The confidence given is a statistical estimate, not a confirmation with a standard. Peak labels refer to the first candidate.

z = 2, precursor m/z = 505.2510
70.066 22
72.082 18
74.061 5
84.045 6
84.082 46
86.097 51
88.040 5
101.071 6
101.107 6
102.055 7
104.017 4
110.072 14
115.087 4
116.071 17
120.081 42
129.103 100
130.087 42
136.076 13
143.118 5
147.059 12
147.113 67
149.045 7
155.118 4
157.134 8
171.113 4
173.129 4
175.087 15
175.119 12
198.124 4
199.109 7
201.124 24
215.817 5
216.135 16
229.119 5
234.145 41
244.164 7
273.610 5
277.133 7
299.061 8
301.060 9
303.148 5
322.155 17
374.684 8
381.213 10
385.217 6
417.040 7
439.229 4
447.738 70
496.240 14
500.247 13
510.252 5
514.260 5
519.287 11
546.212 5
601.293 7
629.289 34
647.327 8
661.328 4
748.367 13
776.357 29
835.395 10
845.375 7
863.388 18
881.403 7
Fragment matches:
147.113: y(1)
234.145: y(2)
381.213: y(3)
510.252: y(4)
447.738: y(7)^2+
229.119: b(2)
385.217: b(3)
500.247: b(4)
629.289: b(5)
776.357: b(6)
863.388: b(7)
129.103: y(1)-18
130.087: y(1)-17
216.135: y(2)-18
439.229: y(7)-17^2+
845.375: b(7)-18
88.040: a(1)
201.124: a(2)
601.293: a(5)
748.367: a(6)
835.395: a(7)
514.260: internal LRDE
84.045: immonium E-18
84.082: immonium K-17
86.097: immonium L/I
101.107: immonium K
102.055: immonium E
120.081: immonium F
Candidates:
- DLRDEFSK (0.99)
Elemental formula: C43H68N12O16 | Error: -0.2 ppm | Explained intensity: 69% | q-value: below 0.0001 | Measured neutral mass: 1008.487 Da

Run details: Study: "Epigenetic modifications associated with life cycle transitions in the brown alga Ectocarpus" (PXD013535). Sampled organism(s): Ectocarpus siliculosus. Recorded for this sample: strain: Ec32; material: histones from isolated nuclei; extract: acid-extracted histones, SDS-PAGE gel band, protease digest. Enzymatic digestion was performed using trypsin. Spectra were acquired by HCD fragmentation; the instrument was Q Exactive HF-X.